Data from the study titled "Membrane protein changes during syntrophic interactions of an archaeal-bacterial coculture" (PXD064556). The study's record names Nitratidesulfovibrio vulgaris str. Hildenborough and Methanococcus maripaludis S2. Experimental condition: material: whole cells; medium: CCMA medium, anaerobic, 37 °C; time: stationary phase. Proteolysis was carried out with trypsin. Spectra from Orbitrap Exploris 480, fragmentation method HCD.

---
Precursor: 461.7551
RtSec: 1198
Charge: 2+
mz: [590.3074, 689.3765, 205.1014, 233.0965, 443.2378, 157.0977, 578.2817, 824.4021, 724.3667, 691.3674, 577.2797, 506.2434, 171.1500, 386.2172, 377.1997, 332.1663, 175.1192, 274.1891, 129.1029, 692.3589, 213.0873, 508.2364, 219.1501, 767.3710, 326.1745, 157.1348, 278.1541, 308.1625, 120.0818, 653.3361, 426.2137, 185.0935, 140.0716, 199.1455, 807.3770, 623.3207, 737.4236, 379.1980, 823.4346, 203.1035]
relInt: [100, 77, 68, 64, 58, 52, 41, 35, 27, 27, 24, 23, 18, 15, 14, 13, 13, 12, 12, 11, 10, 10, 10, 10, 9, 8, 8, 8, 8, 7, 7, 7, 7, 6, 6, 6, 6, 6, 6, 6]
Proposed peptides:
1. VVTSFDVR (prob. 90%)
Modified residues: none
Theoretical neutral mass: 921.4920 Da
Intensity explained: 11%
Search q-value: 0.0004
Protein's organism: Nitratidesulfovibrio vulgaris
Order not fixed by the main ion series: S4-D6
What each peak is:
175.1192 y1
274.1891 y2
623.3207 y5
724.3667 y6
823.4346 y7
199.1455 b2
171.1500 a2
120.0818 imm F
Probable second peptide in the scan: TMVFGPGGR (2+), giving b2 233.0965, b3 332.1663, y4 386.2172, y5 443.2378, y6 590.3074, y7 689.3765